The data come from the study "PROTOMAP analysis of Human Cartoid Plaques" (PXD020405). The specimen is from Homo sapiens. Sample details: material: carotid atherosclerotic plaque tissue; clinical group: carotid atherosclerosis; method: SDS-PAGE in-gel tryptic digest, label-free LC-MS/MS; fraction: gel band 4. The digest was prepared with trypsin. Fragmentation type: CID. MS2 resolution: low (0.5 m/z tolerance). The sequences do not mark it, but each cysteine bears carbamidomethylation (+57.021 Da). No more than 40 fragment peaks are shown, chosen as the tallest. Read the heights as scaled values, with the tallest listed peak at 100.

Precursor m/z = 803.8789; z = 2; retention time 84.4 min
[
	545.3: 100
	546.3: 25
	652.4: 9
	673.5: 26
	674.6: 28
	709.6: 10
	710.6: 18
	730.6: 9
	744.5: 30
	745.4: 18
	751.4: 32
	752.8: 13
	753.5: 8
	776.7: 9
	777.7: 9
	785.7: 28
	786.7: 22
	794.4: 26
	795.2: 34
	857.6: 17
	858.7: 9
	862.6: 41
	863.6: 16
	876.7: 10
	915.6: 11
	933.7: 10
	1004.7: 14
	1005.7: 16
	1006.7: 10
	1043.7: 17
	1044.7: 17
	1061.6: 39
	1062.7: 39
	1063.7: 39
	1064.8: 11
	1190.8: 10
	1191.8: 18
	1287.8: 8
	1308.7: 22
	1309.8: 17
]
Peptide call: TPVGSCFLAQPESGR as its M+1 isotope - 80% or TPVGSCFLAQ[Deamidated]PESGR - 5%
Either deamidation, or the instrument picked a heavier isotope.
Source protein: Integrin alpha-IIb (ITGA2B, P08514)
Protein's organism: Homo sapiens
Precursor neutral mass: 1605.743 Da (M+1 peak)
What each peak is (first sequence):
- y5, 545.3
- y5 13C, 546.3
- y6, 673.5
- y7, 744.5
- y7 13C, 745.4
- parent-H2O²⁺, 794.4
- y8, 857.6
- y8 13C, 858.7
- b8, 862.6
- b8 13C, 863.6
- b9-H2O, 915.6
- b9, 933.7
- y9, 1004.7
- b10-H2O, 1043.7
- b10, 1061.6
- b12, 1287.8
- y12, 1308.7
- y12 13C, 1309.8